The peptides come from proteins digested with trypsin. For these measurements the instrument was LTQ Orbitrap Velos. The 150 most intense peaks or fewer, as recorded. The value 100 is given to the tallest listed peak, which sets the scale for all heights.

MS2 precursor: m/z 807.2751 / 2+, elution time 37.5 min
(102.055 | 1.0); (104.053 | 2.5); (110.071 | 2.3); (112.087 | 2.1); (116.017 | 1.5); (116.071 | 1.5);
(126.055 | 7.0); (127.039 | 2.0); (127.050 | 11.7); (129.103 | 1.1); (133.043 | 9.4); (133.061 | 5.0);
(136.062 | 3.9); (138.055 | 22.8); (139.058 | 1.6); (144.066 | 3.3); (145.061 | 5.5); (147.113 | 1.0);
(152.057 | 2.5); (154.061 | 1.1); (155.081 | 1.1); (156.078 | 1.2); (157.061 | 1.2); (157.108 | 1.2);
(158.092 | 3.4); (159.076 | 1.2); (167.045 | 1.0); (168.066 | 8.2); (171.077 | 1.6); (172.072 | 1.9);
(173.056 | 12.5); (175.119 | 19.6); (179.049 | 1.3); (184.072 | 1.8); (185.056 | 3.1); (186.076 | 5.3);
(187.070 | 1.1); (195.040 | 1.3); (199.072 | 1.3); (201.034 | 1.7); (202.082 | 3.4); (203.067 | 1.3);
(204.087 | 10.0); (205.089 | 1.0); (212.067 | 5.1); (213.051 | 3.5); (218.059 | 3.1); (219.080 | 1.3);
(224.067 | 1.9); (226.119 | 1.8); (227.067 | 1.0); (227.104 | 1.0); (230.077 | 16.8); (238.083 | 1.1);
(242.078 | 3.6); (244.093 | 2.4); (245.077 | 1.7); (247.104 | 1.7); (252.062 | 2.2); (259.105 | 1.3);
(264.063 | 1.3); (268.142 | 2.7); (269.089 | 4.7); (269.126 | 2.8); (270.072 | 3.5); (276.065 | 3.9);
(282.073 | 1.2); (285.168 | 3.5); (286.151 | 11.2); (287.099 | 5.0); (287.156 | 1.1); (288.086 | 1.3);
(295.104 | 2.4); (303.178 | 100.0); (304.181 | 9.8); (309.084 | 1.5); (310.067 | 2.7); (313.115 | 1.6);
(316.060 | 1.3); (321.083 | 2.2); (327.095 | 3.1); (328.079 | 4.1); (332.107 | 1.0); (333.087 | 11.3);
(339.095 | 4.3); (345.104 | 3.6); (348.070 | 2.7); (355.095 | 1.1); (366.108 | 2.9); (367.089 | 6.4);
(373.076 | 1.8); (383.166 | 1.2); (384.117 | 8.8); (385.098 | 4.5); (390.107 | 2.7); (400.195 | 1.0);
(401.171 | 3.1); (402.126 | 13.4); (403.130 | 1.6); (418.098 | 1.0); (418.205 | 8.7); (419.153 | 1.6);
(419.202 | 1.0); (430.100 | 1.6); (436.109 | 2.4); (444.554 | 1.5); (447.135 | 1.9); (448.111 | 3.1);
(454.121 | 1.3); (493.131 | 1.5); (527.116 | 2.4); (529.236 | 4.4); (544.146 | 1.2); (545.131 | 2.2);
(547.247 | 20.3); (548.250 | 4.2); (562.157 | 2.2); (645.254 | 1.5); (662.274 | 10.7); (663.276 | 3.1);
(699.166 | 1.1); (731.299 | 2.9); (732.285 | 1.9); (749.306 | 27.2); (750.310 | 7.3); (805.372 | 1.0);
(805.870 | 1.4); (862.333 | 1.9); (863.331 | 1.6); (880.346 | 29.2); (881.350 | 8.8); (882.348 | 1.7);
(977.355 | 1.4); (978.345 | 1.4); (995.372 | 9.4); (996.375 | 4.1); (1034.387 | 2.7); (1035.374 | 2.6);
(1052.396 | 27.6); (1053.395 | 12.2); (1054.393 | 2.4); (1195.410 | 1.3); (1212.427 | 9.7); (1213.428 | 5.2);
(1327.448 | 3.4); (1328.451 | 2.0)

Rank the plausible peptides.
GDNDC[Carbamidomethyl]GDMSDEDQR
P(correct): 0.99

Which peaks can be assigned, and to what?
y2	303.178
y7	880.346
y9	1052.396
y6	749.306
y4	547.247
y1	175.119
internal DN	230.077
b4	402.126
b2	173.056
y9 iso1	1053.395
internal DC[Carbamidomethyl]G	333.087
y2-NH3	286.151
y5	662.274
y2 iso1	304.181
y10	1212.427
y8	995.372
Imm-C(cam)	133.043
b4-H2O	384.117
y7 iso1	881.350
y3	418.205
y6 iso1	750.310
a2	145.061
y10 iso1	1213.428
b3	287.099
b3-H2O	269.089
b4-NH3	385.098
y4-H2O	529.236
y4 iso1	548.250
y8 iso1	996.375
internal DC[Carbamidomethyl]	276.065
internal DND	345.104
b3-NH3	270.072
y2-H2O	285.168
y11	1327.448
internal DN-CO	202.082
y1-NH3	158.092
internal SD-H2O	185.056
internal C[Carbamidomethyl]G	218.059
y5 iso1	663.276
internal DC[Carbamidomethyl]GD	448.111
y6-H2O	731.299
internal NDC[Carbamidomethyl]	390.107
y9-H2O	1034.387
y9-NH3	1035.374
Imm-M	104.053
internal DQ	244.093
y9 iso2	1054.393
b5-NH3	545.131
b5	562.157
Imm-R-NH3	112.087
y11 iso1	1328.451
internal SDED	447.135
y7-H2O	862.333
y6-NH3	732.285
internal DE	245.077
y7 iso2	882.348
y7-H2O iso1	863.331
b4 iso1	403.130
y5-NH3	645.254
y8-H2O	977.355
y8-NH3	978.345
y10-NH3	1195.410
internal MS	219.080
internal SD	203.067
a3	259.105
b5-H2O	544.146
y1-H2O	157.108
y2-NH3 iso1	287.156
internal SDE	332.107
y3-H2O	400.195
internal DE-H2O	227.067
Imm-E	102.055

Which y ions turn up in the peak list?
y1, y2, y3, y4, y5, y6, y7, y8, y9, y10 and y11.

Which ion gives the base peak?
m/z 303.178 corresponds to y2, i.e. the last 2 residues (QR), charge 1+.